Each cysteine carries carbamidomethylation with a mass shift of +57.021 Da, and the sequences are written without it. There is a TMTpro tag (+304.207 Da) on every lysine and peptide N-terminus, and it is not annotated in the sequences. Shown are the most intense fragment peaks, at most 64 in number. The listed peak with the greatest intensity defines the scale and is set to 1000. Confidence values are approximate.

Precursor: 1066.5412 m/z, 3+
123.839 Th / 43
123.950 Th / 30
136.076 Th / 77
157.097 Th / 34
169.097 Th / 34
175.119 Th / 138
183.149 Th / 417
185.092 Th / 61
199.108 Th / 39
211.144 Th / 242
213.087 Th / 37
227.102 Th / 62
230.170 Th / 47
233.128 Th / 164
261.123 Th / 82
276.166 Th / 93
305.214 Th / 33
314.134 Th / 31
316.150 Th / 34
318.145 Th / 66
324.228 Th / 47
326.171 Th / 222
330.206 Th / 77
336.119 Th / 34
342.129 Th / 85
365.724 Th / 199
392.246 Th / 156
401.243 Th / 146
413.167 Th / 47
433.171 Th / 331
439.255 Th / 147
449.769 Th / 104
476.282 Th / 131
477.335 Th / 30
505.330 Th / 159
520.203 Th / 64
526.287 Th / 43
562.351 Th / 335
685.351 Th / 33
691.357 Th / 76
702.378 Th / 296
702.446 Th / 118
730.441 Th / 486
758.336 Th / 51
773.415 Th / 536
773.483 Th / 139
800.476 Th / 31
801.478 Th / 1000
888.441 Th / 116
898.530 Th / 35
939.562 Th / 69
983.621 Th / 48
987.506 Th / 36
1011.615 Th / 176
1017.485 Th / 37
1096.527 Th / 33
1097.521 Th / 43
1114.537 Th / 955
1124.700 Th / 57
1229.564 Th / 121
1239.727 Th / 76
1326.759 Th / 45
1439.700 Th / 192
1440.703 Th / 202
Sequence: SLGPAAPIIDSPYGDPIDPEDAPESITR
Match probability: 0.99
Monoisotopic mass: 3196.6100 Da
Organism: Homo sapiens
Observed mass: 3196.602 Da
Order taken from the database: P4-A5, P12-D15, P16-I17, P23-E24, S25-I26
Identified fragments:
m/z 801.478: b6
m/z 1114.537: y10
m/z 773.415: y7
m/z 730.441: b5
m/z 183.149: internal PI-28
m/z 562.351: b3
m/z 433.171: internal PYGD
m/z 702.378: y6
m/z 211.144: internal PI
m/z 326.171: internal DPI
m/z 1440.703: y13 M+1
m/z 1439.700: y13
m/z 1011.615: b8
m/z 233.128: internal PY-28
m/z 505.330: b2
m/z 392.246: b1
m/z 439.255: internal PIID
m/z 773.483: a6
m/z 175.119: y1
m/z 476.282: y4
m/z 1229.564: y11
m/z 702.446: a5
m/z 888.441: y8
m/z 276.166: y2
m/z 342.129: internal DPE
m/z 261.123: internal PY
m/z 136.076: imm. Y
m/z 1239.727: b10
m/z 318.145: internal PYG
m/z 227.102: internal PE
m/z 185.092: internal SP
m/z 1124.700: b9
m/z 983.621: a8
m/z 324.228: internal PII
m/z 413.167: internal PEDA
m/z 1326.759: b11
m/z 526.287: internal PIIDS
m/z 1097.521: y10-18 M+1
m/z 199.108: internal PE-28
m/z 1017.485: y9
m/z 213.087: internal DP
m/z 898.530: b7
m/z 157.097: internal SP-28
m/z 169.097: internal PA
m/z 316.150: internal IDS
m/z 336.119: internal YGD
m/z 305.214: intact tag
m/z 685.351: y6-17
m/z 1096.527: y10-18
m/z 314.134: internal PES
m/z 477.335: a2

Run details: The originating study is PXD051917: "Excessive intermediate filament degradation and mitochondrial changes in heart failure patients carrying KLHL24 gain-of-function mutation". Sample: Homo sapiens. Peptides were generated by digestion with trypsin. Mass spectrometer: Orbitrap Exploris 480. Fragmentation method: HCD.